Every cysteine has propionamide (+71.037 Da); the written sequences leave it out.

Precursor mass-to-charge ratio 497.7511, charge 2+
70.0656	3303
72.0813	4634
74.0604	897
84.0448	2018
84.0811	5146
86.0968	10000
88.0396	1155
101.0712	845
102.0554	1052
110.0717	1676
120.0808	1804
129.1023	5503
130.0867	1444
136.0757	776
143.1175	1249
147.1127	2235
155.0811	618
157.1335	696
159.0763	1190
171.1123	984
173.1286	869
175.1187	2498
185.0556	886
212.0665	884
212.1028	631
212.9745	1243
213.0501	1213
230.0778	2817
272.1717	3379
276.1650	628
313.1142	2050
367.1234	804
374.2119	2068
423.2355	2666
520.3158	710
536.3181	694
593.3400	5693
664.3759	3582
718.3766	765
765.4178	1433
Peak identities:
175.1187: y1
276.1650: y2
423.2355: y3
536.3181: y4
593.3400: y5
664.3759: y6
765.4178: y7
230.0778: b2
374.2119: y7-H2O++
212.0665: b2-H2O
213.0501: b2-NH3
313.1142: b3-H2O
88.0396: a1
143.1175: GI-CO internal
171.1123: GI internal
74.0604: T immonium
86.0968: L/I immonium
120.0808: F immonium
Matches:
  DNTAGIFTR: 0.99
Theoretical neutral mass: 993.4880 Da | Matched intensity: 51% | Backbone bonds with an ion: 7 of 8 | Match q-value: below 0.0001 | Protein match: Cadherin-6 (CDH6, Q3SWX5) | Neutral mass: 993.488 Da | Order taken from the database: D1-N2

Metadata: Source species: Bos taurus. Sample conditions: strain: German Holstein; material: kidney cortex and medulla; medium: total mixed ration, 15% crude protein. Digestion: trypsin. Acquired on Q Exactive HF.